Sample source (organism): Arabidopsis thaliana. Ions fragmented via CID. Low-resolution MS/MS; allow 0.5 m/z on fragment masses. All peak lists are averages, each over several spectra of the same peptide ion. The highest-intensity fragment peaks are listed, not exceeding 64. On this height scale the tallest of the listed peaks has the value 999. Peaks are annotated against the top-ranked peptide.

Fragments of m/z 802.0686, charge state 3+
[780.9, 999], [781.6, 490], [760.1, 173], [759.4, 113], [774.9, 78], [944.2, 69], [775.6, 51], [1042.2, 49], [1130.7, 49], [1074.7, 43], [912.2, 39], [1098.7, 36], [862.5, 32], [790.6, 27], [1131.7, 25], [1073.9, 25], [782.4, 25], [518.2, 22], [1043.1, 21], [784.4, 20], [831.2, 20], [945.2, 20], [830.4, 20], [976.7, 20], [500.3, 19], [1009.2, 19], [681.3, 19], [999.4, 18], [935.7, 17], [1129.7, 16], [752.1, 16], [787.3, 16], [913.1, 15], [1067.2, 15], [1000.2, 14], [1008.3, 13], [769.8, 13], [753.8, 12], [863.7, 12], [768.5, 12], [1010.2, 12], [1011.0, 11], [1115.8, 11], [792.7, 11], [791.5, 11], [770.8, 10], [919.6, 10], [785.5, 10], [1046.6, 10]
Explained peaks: y(13)++ = 862.5 | y(14)++ +Y = 944.2 | y(16)++ +ME = 1073.9 | b(3) +[iTRAQ4plex]-LME = 518.2
Call: [iTRAQ4plex]-LMEYGNM[Oxidation]LVM[Oxidation]EQENVK[iTRAQ4plex]R (very likely)
Chemical formula: C96[13C]6H170N26[15N]2O32S3; Matched intensity: 5%; Bond coverage: 3 of 16; Order not fixed by the main ion series: M2-E3, G5-R17